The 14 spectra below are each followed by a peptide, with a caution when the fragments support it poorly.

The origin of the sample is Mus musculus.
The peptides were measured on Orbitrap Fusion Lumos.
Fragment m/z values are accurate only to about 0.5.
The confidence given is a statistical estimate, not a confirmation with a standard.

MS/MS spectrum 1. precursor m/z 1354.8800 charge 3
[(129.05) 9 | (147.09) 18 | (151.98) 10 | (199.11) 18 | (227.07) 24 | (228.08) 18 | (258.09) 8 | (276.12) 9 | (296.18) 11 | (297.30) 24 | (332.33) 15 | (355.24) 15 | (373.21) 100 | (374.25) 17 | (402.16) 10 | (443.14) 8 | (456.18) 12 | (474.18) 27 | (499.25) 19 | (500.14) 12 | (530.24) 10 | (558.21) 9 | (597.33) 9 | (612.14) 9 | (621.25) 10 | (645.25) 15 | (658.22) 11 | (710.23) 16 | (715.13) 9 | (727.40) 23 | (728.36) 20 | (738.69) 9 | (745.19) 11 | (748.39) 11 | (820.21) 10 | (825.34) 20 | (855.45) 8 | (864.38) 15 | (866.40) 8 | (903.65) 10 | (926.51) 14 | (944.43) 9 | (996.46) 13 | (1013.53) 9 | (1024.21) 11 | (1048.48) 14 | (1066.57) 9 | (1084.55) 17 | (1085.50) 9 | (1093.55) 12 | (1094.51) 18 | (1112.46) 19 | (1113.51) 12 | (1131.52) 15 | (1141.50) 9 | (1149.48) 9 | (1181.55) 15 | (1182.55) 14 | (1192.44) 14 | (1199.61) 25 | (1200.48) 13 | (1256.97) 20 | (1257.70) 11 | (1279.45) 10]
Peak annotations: nothing assigned
Hits: not identified

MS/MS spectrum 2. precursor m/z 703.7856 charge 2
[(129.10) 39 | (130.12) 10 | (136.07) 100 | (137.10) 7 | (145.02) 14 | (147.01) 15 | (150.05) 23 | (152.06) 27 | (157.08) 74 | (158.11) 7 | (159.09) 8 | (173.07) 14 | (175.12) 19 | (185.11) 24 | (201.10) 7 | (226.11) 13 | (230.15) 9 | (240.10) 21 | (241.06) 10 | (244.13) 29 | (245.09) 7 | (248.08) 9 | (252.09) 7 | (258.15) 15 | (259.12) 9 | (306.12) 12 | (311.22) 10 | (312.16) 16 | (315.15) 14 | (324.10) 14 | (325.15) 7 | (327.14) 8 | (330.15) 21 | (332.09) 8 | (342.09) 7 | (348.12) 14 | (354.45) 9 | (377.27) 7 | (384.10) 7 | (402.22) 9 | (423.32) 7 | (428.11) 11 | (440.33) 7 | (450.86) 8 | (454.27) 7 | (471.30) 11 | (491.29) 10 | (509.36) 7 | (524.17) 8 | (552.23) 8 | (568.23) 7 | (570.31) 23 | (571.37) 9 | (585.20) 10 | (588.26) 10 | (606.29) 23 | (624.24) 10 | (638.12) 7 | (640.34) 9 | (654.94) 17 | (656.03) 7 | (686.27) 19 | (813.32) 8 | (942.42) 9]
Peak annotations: {"b2": 157.08, "a2": 129.10, "y2": 244.13, "y6": 570.31, "b3-H3PO4": 240.10, "parent-H3PO4^2+": 654.94, "y1": 147.01, "y3": 315.15, "y2-H2O": 226.11, "b4-H3PO4": 311.22, "y4": 402.22, "y6 13C": 571.37, "y10-H3PO4^2+": 450.86, "y9-H3PO4": 813.32, "y6-H2O": 552.23, "y4-H2O": 384.10}
Hits:
  GVT[+79.9663]ASSSS[+79.9663]PASAPK: 0.20
  GVTAS[+79.9663]SSS[+79.9663]PASAPK: 0.15
  GVT[+79.9663]ASS[+79.9663]SSPASAPK: 0.15
  GVT[+79.9663]AS[+79.9663]SSSPASAPK: 0.10
  something unlisted: 0.40
The doubt is over which residue is modified.

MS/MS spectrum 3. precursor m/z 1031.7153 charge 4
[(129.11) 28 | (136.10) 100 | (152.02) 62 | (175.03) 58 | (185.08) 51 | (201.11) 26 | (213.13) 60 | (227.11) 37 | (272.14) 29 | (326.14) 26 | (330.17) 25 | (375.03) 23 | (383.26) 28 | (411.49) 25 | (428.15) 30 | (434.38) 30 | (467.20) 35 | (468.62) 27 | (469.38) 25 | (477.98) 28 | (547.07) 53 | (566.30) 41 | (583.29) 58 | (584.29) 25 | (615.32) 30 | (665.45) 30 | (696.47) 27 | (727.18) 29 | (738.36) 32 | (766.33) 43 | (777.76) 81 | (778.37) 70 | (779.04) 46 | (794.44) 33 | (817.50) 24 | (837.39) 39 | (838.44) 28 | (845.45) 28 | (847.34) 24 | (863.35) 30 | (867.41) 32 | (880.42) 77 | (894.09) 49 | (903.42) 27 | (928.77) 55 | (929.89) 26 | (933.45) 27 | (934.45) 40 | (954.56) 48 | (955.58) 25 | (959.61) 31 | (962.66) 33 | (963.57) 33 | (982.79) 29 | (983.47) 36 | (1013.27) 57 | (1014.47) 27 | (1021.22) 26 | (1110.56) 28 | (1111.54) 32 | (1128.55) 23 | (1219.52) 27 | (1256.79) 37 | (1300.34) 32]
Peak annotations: nothing assigned
Hits: no confident match

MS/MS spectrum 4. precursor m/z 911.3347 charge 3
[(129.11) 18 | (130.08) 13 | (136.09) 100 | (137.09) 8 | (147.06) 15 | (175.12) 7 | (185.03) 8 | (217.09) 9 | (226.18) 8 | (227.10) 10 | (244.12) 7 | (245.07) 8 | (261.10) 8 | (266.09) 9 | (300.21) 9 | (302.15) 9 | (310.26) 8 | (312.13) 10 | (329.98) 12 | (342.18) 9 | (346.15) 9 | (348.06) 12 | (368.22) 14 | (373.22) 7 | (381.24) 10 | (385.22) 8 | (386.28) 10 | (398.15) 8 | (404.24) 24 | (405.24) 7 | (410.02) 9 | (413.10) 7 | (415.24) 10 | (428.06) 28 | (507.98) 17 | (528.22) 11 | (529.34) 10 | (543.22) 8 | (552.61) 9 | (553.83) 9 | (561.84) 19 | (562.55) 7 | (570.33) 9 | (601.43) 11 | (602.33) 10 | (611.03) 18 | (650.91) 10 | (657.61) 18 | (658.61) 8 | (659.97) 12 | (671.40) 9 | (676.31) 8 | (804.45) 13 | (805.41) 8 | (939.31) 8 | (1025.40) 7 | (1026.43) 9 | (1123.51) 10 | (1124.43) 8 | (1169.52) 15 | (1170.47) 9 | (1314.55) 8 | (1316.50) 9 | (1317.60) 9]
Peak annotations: {"immonium Y": 136.09, "y1-H2O": 129.11, "y1": 147.06, "b11": 1169.52, "b8": 804.45, "y13-H3PO4^2+ or y12^2+": 659.97, "b4-NH3": 381.24, "y2-NH3": 217.09, "b12": 1316.50, "b11 13C": 1170.47, "b12 13C": 1317.60, "b6": 570.33, "b8 13C": 805.41, "b4": 398.15, "b2": 226.18, "y11-H3PO4^2+": 562.55}
Hits:
  KPGDGDSFYSDFPPGGS[+79.9663]TNS[+79.9663]AS[+79.9663]SSK: 0.10
  KPGDGDSFYSDFPPGGST[+79.9663]NS[+79.9663]AS[+79.9663]SSK: 0.05
  KPGDGDSFYSDFPPGGS[+79.9663]T[+79.9663]NSAS[+79.9663]SSK: 0.05
  KPGDGDSFYSDFPPGGS[+79.9663]TNS[+79.9663]ASS[+79.9663]SK: 0.05
  something unlisted: 0.75
The doubt is over which residue is modified.

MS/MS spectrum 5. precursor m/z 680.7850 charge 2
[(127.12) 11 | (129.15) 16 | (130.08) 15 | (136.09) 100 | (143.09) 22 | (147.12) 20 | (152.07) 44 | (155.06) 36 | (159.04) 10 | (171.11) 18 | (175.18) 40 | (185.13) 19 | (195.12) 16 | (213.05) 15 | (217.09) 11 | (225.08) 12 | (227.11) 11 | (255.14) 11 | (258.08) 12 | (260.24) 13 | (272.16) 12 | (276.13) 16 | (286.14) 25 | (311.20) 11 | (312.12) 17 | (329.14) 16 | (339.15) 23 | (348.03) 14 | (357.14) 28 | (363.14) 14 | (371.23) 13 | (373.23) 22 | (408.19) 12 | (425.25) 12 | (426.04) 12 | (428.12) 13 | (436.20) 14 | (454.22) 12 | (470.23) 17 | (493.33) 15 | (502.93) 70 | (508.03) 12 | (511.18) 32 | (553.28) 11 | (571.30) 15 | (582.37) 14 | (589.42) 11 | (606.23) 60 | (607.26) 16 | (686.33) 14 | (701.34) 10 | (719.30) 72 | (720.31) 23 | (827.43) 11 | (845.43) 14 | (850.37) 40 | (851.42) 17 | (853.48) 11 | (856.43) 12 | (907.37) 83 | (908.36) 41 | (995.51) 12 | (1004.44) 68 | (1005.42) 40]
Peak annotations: {"y7": 907.37, "y5": 719.30, "y8^2+": 502.93, "y8": 1004.44, "y4": 606.23, "y7 13C": 908.36, "y1": 175.18, "y6": 850.37, "y8 13C": 1005.42, "b6": 511.18, "b4": 357.14, "y5 13C": 720.31, "b4-H2O": 339.15, "a2": 185.13, "y6 13C": 851.42, "b2-H2O": 195.12, "a4": 329.14, "y4 13C": 607.26, "y2": 276.13, "b2": 213.05, "y3": 363.14, "b5-H2O": 436.20, "b5": 454.22, "y5-H2O": 701.34}
Hits:
  [-17.0265]-QTGSPGMIY[+79.9663]STR: 0.98
Mods: cyclisation to pyroglutamate on the N-terminus and phosphorylation on Y9
Precursor mass error: +1.8 ppm
Protein: Voltage-gated potassium channel subunit beta-2 (Kcnab2, P62482)
Location: 17-28

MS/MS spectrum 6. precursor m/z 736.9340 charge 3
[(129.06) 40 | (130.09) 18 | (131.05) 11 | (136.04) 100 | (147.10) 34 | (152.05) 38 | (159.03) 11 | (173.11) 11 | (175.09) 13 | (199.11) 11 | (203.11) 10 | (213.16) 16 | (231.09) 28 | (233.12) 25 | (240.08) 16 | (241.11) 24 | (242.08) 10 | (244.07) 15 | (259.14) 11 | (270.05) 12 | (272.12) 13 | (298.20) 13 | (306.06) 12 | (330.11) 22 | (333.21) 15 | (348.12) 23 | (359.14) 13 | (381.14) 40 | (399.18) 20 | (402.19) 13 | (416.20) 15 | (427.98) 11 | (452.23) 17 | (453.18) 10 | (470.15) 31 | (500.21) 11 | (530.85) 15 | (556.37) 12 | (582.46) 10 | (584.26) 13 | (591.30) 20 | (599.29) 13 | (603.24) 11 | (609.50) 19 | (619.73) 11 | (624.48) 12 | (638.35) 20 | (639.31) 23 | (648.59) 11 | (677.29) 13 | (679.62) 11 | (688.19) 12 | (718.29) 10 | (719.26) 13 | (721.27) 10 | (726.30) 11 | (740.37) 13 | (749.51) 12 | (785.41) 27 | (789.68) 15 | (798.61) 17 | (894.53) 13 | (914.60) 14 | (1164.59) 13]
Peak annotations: {"y1-H2O": 129.06, "y1": 147.10, "y4": 470.15, "a2": 231.09, "y7": 785.41, "b2-H2O": 241.11, "b12-H2O^2+": 639.31, "b4-H2O": 399.18, "y4-H2O": 452.23, "y3": 333.21, "y8": 914.60, "y5": 599.29, "b2": 259.14, "b10^2+": 500.21, "y13-H3PO4^2+": 726.30}
Hits:
  EEGTVGSGDS[+79.9663]S[+79.9663]EEGEEHSVK: 0.90
Mods: phosphorylation on S10 and phosphorylation on S11
Precursor mass error: +0.9 ppm
Protein: HIRA-interacting protein 3 (Hirip3, Q8BLH7)
Location: 322-341

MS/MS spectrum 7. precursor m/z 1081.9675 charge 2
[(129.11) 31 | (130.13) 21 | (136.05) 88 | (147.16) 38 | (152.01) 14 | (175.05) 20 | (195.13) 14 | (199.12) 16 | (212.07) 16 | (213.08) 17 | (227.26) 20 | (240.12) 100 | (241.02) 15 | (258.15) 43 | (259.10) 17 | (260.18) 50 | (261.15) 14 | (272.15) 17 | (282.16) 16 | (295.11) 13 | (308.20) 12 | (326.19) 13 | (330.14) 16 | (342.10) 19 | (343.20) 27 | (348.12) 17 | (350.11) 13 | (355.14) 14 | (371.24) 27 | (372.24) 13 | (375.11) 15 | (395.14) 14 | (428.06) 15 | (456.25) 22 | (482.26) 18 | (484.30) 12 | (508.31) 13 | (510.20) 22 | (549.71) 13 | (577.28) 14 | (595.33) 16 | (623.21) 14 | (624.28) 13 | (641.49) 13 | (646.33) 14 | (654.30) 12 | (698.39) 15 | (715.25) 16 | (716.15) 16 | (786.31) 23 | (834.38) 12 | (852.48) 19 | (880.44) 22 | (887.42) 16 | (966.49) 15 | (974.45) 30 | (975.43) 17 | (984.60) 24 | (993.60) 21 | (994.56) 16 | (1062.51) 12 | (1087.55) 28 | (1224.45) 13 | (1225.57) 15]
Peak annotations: nothing assigned
Hits: no confident match

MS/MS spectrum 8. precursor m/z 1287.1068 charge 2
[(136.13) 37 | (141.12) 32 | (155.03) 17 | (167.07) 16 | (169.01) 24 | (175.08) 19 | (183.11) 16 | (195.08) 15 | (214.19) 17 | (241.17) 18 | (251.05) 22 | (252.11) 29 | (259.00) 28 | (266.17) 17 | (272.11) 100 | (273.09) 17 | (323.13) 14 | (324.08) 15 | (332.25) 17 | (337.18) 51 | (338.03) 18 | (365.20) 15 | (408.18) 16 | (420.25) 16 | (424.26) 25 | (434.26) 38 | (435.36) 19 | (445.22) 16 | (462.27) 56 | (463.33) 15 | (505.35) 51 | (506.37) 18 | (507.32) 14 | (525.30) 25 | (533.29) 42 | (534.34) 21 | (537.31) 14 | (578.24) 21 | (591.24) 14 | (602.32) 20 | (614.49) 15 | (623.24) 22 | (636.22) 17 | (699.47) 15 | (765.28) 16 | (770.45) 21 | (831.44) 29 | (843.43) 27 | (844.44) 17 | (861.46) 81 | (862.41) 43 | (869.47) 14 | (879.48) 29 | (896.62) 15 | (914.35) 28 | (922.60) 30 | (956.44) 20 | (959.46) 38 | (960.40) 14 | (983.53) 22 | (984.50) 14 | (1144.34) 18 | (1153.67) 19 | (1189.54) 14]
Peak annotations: nothing assigned
Hits: unassigned

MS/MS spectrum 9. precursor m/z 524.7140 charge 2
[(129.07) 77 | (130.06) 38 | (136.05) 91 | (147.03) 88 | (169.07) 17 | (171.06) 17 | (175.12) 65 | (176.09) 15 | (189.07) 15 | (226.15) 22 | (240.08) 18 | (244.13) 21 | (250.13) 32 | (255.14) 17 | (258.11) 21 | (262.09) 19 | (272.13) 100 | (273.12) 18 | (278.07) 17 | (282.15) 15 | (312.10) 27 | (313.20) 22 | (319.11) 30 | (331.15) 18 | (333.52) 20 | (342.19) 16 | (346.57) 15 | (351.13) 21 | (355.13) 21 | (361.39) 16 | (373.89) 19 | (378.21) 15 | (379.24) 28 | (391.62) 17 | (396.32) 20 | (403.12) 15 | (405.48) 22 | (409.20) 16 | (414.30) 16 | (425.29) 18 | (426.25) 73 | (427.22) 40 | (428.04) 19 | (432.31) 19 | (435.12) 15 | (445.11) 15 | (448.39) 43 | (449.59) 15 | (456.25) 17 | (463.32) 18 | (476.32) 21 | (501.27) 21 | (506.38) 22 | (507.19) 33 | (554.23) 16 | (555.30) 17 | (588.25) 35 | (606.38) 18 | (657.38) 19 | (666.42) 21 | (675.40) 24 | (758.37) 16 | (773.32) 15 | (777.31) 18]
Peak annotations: {"y1 or a2": 147.03, "y1-H2O": 129.07, "b2": 175.12, "y3": 319.11, "y7-H3PO4": 675.40, "b3-H2O": 258.11, "y2-H2O": 244.13, "y2": 262.09, "y6": 606.38, "y7": 773.32}
Hits:
  SSTS[+79.9663]SSLGDK: 0.45
  SSTSSS[+79.9663]LGDK: 0.40
  SSTSS[+79.9663]SLGDK: 0.10
The doubt is over which residue is modified.
Protein: Potassium voltage-gated channel subfamily A member 4 (Kcna4, Q61423)
Location: 600-609

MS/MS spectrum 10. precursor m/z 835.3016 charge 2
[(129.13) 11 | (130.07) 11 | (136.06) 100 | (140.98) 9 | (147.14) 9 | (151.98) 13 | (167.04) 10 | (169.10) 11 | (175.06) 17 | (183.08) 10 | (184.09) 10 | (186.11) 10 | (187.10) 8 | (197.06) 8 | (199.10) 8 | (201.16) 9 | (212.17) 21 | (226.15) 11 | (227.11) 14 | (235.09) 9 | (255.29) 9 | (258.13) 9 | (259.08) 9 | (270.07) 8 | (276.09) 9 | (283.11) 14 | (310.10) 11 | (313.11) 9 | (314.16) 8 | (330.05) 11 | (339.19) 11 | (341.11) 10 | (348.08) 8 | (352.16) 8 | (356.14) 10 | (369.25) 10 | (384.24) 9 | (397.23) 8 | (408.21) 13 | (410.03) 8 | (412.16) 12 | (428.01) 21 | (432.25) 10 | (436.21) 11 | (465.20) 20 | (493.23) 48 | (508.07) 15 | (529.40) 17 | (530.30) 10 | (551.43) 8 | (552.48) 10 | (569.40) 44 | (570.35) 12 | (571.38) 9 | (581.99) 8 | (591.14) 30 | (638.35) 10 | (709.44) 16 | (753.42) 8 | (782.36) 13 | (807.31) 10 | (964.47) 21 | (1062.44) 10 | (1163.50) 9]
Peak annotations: nothing assigned
Hits: not identified

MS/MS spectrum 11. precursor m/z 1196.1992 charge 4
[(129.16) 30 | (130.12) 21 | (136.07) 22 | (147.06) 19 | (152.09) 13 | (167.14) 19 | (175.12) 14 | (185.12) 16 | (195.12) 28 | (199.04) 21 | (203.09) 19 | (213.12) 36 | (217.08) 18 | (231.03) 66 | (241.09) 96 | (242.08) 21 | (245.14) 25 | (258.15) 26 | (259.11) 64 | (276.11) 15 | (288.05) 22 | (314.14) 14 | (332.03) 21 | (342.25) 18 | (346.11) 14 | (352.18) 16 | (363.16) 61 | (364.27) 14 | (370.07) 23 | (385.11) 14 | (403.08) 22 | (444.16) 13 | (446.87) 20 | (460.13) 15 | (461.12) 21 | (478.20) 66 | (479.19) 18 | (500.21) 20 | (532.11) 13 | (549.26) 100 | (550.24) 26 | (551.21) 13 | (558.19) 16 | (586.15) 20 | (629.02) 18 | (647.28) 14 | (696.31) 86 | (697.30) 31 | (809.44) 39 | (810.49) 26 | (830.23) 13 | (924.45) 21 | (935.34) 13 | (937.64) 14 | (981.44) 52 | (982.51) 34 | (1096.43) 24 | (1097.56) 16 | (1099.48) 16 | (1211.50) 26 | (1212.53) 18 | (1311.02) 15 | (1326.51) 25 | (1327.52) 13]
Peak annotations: nothing assigned
Hits: not identified

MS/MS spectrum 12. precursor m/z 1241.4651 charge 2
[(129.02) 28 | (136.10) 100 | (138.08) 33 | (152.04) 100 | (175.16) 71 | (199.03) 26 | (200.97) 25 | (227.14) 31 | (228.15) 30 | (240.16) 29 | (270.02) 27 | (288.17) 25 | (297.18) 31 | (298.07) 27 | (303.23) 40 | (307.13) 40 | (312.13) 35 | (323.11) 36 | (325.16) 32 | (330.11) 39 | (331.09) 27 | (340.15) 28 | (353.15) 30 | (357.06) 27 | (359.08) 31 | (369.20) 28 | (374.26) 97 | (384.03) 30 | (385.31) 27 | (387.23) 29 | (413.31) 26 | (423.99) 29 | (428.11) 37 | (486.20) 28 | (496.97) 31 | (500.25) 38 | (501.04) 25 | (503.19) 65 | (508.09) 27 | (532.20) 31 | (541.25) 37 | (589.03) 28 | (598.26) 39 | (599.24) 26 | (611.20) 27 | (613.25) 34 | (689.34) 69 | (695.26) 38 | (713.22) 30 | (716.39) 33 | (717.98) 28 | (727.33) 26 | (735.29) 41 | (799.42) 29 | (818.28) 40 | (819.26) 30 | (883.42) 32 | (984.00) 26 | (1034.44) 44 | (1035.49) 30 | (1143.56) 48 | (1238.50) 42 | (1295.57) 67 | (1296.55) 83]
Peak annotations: nothing assigned
Hits: no peptide assigned

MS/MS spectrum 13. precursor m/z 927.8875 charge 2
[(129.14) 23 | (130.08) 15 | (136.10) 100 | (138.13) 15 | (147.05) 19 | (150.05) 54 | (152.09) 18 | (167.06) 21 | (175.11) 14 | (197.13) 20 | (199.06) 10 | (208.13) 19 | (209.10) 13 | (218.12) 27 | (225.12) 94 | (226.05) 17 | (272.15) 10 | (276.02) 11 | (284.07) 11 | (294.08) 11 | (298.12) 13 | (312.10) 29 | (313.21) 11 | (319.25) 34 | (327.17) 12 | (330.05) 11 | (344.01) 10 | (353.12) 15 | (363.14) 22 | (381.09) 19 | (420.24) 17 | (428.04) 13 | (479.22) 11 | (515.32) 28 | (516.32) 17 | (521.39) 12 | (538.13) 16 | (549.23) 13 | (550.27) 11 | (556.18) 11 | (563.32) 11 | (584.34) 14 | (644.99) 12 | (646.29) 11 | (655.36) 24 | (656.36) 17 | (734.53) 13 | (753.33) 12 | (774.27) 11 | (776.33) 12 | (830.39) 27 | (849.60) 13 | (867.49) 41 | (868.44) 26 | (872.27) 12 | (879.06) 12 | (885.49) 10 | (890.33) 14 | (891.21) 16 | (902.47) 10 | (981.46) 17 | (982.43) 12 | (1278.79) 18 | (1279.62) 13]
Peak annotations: {"b2": 225.12, "y9-H3PO4": 867.49, "y3": 319.25, "b3": 312.10, "y5": 515.32, "y2": 218.12, "y7-H3PO4": 655.36, "y1-H2O": 129.14, "a2": 197.13, "b4-H3PO4": 381.09, "y1": 147.05, "y10-H3PO4": 981.46, "y6-H3PO4": 584.34, "b8": 890.33, "y12": 1279.62, "parent-H3PO4^2+": 879.06, "b8-H2O": 872.27, "b7": 776.33, "y10-H3PO4 13C": 982.43, "y7": 753.33, "a3": 284.07, "b3-H2O": 294.08, "b4": 479.22}
Hits:
  SHSS[+79.9663]PSLNPDAS[+79.9663]PVTAK: 0.95
Mods: phosphorylation on S4 and phosphorylation on S12
Precursor mass error: +0.4 ppm
Protein: PH and SEC7 domain-containing protein 3 (Psd3, Q2PFD7)
Location: 998-1014

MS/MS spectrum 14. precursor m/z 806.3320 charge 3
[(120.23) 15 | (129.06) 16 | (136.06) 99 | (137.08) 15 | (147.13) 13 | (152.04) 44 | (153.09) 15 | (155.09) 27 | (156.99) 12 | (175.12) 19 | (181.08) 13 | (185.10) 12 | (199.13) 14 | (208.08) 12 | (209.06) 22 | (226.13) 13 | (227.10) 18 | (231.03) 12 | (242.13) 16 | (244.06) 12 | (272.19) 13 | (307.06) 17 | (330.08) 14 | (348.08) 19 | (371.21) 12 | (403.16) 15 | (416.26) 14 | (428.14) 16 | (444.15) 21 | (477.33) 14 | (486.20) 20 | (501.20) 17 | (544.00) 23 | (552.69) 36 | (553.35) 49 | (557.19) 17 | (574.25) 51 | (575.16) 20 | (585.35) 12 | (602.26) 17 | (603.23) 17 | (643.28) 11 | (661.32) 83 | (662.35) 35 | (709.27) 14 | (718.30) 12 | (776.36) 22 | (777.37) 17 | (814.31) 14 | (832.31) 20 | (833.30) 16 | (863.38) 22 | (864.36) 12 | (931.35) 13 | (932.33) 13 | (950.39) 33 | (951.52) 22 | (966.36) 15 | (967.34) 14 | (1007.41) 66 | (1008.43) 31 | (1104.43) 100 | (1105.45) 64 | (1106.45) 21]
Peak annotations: nothing assigned
Hits: no peptide assigned